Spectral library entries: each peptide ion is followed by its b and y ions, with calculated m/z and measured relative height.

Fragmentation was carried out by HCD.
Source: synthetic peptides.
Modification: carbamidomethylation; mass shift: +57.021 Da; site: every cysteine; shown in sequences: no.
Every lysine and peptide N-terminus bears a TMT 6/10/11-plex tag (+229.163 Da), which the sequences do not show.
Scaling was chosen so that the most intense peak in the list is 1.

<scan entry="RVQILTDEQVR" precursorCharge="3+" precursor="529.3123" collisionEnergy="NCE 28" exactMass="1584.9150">
<m_z>175.119 193.639 243.174 274.187 307.203 363.745 374.185 402.246 420.287 430.727 470.811 485.340 487.269 528.324 531.289 592.845 646.315 656.875 706.409 747.363 860.447 973.531</m_z>
<abundance>0.380 0.040 0.020 0.030 0.120 0.090 0.020 0.090 0.190 0.030 0.090 0.030 0.010 1.000 0.380 0.270 0.080 0.320 0.130 0.190 0.080 0.020</abundance>
<label>"y1" "b1++" "b2++" "y2" "b3++" "b4++" "y6++" "y3" "b5++" "y7++" "b6++" "b2" "y8++" "b7++" "y4" "b8++" "y5" "b9++" "b10++" "y6" "y7" "y8"</label>
</scan>

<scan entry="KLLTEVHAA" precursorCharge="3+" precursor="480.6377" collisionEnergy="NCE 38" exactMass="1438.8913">
<m_z>161.092 294.218 298.151 350.760 407.302 457.826 522.347 571.881 1043.687</m_z>
<abundance>0.030 0.020 0.040 0.030 0.070 0.110 1.000 0.390 0.030</abundance>
<label>"y2" "b1++" "y3" "b2++" "b3++" "b4++" "b5++" "b6++" "b5"</label>
</scan>

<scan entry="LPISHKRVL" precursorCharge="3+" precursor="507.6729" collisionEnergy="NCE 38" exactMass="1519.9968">
<m_z>132.102 231.170 343.254 372.768 389.245 440.307 441.298 484.814 541.356 553.391 567.874 589.882 640.423 744.529 777.482 881.588 968.620 1178.757</m_z>
<abundance>0.040 0.060 0.570 0.030 0.030 0.030 0.050 0.050 0.030 0.090 0.080 1.000 0.120 0.010 0.010 0.010 0.020 0.020</abundance>
<label>"y1" "y2" "b1" "y4++" "b5++" "b2" "y5++" "y6++" "y7++" "b3" "b6++" "y8++" "b4" "y4" "b5" "y5" "y6" "y8"</label>
</scan>

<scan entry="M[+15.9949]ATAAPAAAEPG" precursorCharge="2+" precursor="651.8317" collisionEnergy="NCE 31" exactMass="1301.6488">
<m_z>173.092 302.135 377.206 448.243 549.290 620.328 691.365 859.455 930.492 1001.529 1130.571</m_z>
<abundance>1.000 0.010 0.010 0.010 0.020 0.080 0.580 0.120 0.120 0.100 0.420</abundance>
<label>"y2" "y3" "b1" "b2" "b3" "b4" "b5" "b7" "b8" "b9" "b10"</label>
</scan>

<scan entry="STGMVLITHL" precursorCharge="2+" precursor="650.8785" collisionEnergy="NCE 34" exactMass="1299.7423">
<m_z>269.161 317.202 370.208 418.250 475.271 483.293 585.331 596.377 606.312 705.380 818.464 931.548 1032.596</m_z>
<abundance>0.890 0.040 0.500 0.040 0.050 0.060 0.210 0.050 0.280 0.740 1.000 0.610 0.580</abundance>
<label>"y2" "b1" "y3" "b2" "b3" "y4" "b9++" "y5" "b4" "b5" "b6" "b7" "b8"</label>
</scan>

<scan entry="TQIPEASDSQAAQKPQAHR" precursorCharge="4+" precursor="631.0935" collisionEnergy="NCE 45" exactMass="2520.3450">
<m_z>175.119 312.178 331.218 383.215 459.276 483.296 511.274 547.325 572.361 582.844 608.326 618.362 669.413 682.391 725.907 783.421 798.456 826.937 862.456 869.493 965.584 1071.552 1093.643 1164.680 1235.717</m_z>
<abundance>0.210 0.040 0.260 0.040 1.000 0.030 0.020 0.040 0.520 0.060 0.210 0.090 0.030 0.020 0.050 0.020 0.130 0.020 0.020 0.030 0.040 0.010 0.020 0.030 0.030</abundance>
<label>"y1" "y2" "b1" "y3" "b2" "y6++" "y4" "y7++" "b3" "y8++" "y5" "y9++" "b4" "y10++" "y11++" "y12++" "b5" "y13++" "y14++" "b6" "y6" "b8" "y7" "y8" "y9"</label>
</scan>

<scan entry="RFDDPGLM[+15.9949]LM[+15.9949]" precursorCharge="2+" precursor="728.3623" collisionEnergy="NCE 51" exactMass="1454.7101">
<m_z>166.053 279.137 386.271 430.727 459.238 533.340 648.367 763.394 860.446 917.468 1030.552</m_z>
<abundance>0.682 0.129 0.306 0.082 0.176 0.106 0.670 1.000 0.035 0.165 0.035</abundance>
<label>"y1" "y2" "b1" "b5++" "b6++" "b2" "b3" "b4" "b5" "b6" "b7"</label>
</scan>

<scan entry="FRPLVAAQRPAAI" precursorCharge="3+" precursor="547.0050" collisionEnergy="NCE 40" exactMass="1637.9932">
<m_z>132.102 203.139 267.173 274.176 315.700 371.229 372.242 377.239 421.776 457.295 492.813 527.330 533.340 556.843 631.888 634.893 655.389 797.463 842.545 896.531 913.582 984.619 1009.615 1106.668 1112.678</m_z>
<abundance>0.460 0.360 0.700 0.040 0.080 0.440 0.320 0.360 0.240 0.660 0.980 0.180 0.180 0.720 0.040 0.060 0.260 1.000 0.040 0.400 0.060 0.060 0.080 0.240 0.040</abundance>
<label>"y1" "y2" "b2++" "y3" "b3++" "y4" "b4++" "b1" "b5++" "b6++" "b7++" "y5" "b2" "b8++" "y12++" "b9++" "y6" "y8" "b5" "y9" "b6" "b7" "y10" "y11" "b8"</label>
</scan>

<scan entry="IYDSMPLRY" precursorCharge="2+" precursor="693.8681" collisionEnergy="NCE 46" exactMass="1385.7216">
<m_z>338.182 343.254 506.318 548.319 603.331 621.345 679.360 708.377 766.392 839.417 881.419 1044.482 1049.554</m_z>
<abundance>0.060 0.470 0.150 0.100 0.510 1.000 0.050 0.790 0.350 0.160 0.120 0.050 0.060</abundance>
<label>"y2" "b1" "b2" "y4" "b8++" "b3" "y5" "b4" "y6" "b5" "y7" "y8" "b7"</label>
</scan>

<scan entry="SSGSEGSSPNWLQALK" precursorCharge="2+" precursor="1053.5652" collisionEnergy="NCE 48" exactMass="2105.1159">
<m_z>317.202 376.276 404.234 461.256 489.360 548.288 560.397 677.330 688.456 734.352 801.540 821.384 908.416 1005.469 1119.512 1305.591</m_z>
<abundance>0.810 1.000 0.480 0.410 0.390 0.530 0.280 0.530 0.110 0.460 0.060 0.410 0.320 0.020 0.210 0.020</abundance>
<label>"b1" "y1" "b2" "b3" "y2" "b4" "y3" "b5" "y4" "b6" "y5" "b7" "b8" "b9" "b10" "b11"</label>
</scan>

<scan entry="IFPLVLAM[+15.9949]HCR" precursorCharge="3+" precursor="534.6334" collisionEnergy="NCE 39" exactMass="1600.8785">
<m_z>175.119 236.608 310.126 335.150 343.254 345.644 402.186 451.720 472.209 490.323 587.375 619.244 690.281 700.460 799.528 803.365 902.434 912.612</m_z>
<abundance>0.060 0.060 0.030 0.100 0.210 0.060 0.060 0.020 0.170 1.000 0.070 0.090 0.180 0.640 0.240 0.120 0.030 0.020</abundance>
<label>"y1" "y3++" "y4++" "y2" "b1" "y5++" "y6++" "y7++" "y3" "b2" "b3" "y4" "y5" "b4" "b5" "y6" "y7" "b6"</label>
</scan>